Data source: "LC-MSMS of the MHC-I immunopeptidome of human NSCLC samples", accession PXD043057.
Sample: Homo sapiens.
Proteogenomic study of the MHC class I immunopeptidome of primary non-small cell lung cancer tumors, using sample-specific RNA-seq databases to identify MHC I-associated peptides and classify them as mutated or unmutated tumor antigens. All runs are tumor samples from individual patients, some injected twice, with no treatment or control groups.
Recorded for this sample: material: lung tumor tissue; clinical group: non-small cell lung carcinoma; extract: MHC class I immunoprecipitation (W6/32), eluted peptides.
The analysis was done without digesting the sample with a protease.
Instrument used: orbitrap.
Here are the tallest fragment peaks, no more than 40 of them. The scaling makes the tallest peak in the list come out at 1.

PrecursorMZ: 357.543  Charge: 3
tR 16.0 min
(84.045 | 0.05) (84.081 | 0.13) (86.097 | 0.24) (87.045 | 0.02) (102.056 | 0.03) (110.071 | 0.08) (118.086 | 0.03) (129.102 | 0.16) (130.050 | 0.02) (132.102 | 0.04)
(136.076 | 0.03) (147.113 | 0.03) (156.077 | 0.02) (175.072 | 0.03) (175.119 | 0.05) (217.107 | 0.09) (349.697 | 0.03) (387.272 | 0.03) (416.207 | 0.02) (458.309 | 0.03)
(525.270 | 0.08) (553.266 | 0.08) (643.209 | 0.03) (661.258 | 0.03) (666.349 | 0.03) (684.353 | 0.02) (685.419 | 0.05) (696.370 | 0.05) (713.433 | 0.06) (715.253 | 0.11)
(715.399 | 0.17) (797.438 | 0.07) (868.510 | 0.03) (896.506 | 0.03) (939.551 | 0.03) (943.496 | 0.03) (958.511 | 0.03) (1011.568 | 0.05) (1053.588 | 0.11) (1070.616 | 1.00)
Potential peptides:
* RRNGEALVR	high
Mods: none; Chemical formula: C43H79N19O13; Backbone bonds with an ion: 4 of 8; Precursor neutral mass: 1069.607 Da
Peak annotations:
y1	175.119
y3	387.272
y4	458.309
b6	684.353
b7	797.438
b8	896.506
b6-H2O	666.349
a8	868.510
precursor	1070.616
imm. E-H2O	84.045
imm. L/I	86.097
imm. E	102.056